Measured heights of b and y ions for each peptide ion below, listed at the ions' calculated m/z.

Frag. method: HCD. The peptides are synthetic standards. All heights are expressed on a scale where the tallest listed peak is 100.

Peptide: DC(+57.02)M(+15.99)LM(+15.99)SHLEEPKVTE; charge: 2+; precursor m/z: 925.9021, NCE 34
148.0604(26.05) <y1>,249.1081(44.63) <y2>,276.0649(67.97) <b2>,423.1003(74.76) <b3>,476.2715(8.68) <y4>,
536.1843(25.05) <b4>,573.3243(100.00) <y5>,683.2197(14.11) <b5>,788.3733(17.47) <y13++>,801.8517(18.14) <b13++>,
852.3755(8.87) <b14++>,907.3107(17.22) <b7>,944.4935(8.84) <y8>,1081.5524(15.43) <y9>,1149.4374(12.09) <b9>,
1168.5845(14.47) <y10>,1278.4800(41.70) <b10>

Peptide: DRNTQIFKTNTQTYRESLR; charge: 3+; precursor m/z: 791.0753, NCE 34
175.1190(100.00) <y1>,272.1353(12.83) <b2>,288.2030(10.12) <y2>,375.2350(27.62) <y3>,552.7935(11.69) <b9++>,
615.2845(26.61) <b5>,634.3231(12.91) <y10++>,684.8469(23.04) <y11++>,728.3686(41.35) <b6>,748.8944(23.69) <y12++>,
822.4286(47.16) <y13++>,875.4370(43.16) <b7>,878.9706(29.24) <y14++>,942.9999(23.77) <y15++>,993.5238(18.57) <y16++>,
998.9954(11.91) <b16++>,1003.5320(17.70) <b8>,1050.5453(41.52) <y17++>,1099.0535(18.37) <b18++>

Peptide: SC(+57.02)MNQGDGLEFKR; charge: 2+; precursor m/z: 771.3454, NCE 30
175.1190(30.22) <y1>,248.0699(84.67) <b2>,303.2139(9.72) <y2>,379.1104(17.68) <b3>,450.2823(23.51) <y3>,
493.1534(16.14) <b4>,525.2723(2.81) <y9++>,579.3250(14.15) <y4>,582.2938(13.46) <y10++>,621.2119(13.16) <b5>,
647.8141(28.15) <y11++>,692.4090(1.77) <y5>,727.8294(11.14) <y12++>,749.4304(61.33) <y6>,793.2604(7.49) <b7>,
864.4574(17.80) <y7>,921.4789(100.00) <y8>,1049.5375(36.89) <y9>,1163.5803(48.88) <y10>,1294.6208(28.83) <y11>

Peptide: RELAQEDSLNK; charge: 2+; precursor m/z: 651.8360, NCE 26
147.1128(63.38) <y1>,261.1557(68.95) <y2>,461.2718(85.94) <y4>,465.2198(29.27) <b8++>,705.3414(41.24) <y6>,
727.3734(37.96) <b6>,842.4003(100.00) <b7>,929.4323(43.80) <b8>,1042.5164(58.89) <b9>,1156.5593(43.55) <b10>

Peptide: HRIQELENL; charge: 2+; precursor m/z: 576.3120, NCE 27
132.1019(14.07) <y1>,246.1448(37.96) <y2>,332.6799(11.11) <b5++>,389.2219(34.62) <b6++>,453.7432(74.46) <b7++>,
510.7647(93.46) <b8++>,535.3099(16.91) <b4>,664.3525(41.80) <b5>,777.4366(43.68) <b6>,906.4792(100.00) <b7>,
1020.5221(17.83) <b8>

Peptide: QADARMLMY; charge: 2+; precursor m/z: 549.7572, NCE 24
182.0812(100.00) <y1>,200.1030(14.40) <b2>,313.1216(61.38) <y2>,315.1299(1.54) <b3>,393.7000(17.02) <b7++>,
426.2057(2.97) <y3>,450.2093(17.13) <y7++>,459.2202(29.81) <b8++>,542.2681(2.07) <b5>,557.2462(2.55) <y4>,
673.3086(4.03) <b6>,713.3473(5.01) <y5>,784.3844(10.37) <y6>,786.3927(39.04) <b7>,899.4114(46.83) <y7>,
917.4332(31.86) <b8>,970.4485(10.23) <y8>

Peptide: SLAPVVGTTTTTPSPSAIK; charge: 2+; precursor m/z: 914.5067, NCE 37
147.1128(19.62) <y1>,201.1234(53.56) <b2>,260.1969(12.81) <y2>,272.1605(22.03) <b3>,331.2340(7.79) <y3>,
369.2133(27.61) <b4>,418.2660(4.54) <y4>,468.2816(8.59) <b5>,515.3188(75.29) <y5>,567.3501(3.48) <b6>,
602.3508(7.39) <y6>,699.4036(100.00) <y7>,800.4512(21.20) <y8>,901.4989(18.95) <y9>,1002.5466(17.99) <y10>,
1103.5942(14.54) <y11>,1204.6420(5.76) <y12>,1261.6635(31.40) <y13>,1360.7318(21.51) <y14>

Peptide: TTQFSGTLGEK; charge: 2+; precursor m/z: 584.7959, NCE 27
147.1128(4.99) <y1>,203.1026(34.89) <b2>,331.1612(10.35) <b3>,333.1768(14.15) <y3>,346.1847(4.47) <y7++>,
419.7189(0.98) <y8++>,446.2609(6.18) <y4>,478.2296(6.33) <b4>,483.7482(23.67) <y9++>,534.2720(10.12) <y10++>,
547.3086(4.34) <y5>,565.2617(1.97) <b5>,604.3301(25.37) <y6>,691.3621(63.48) <y7>,838.4305(100.00) <y8>,
966.4891(61.82) <y9>,1067.5367(2.95) <y10>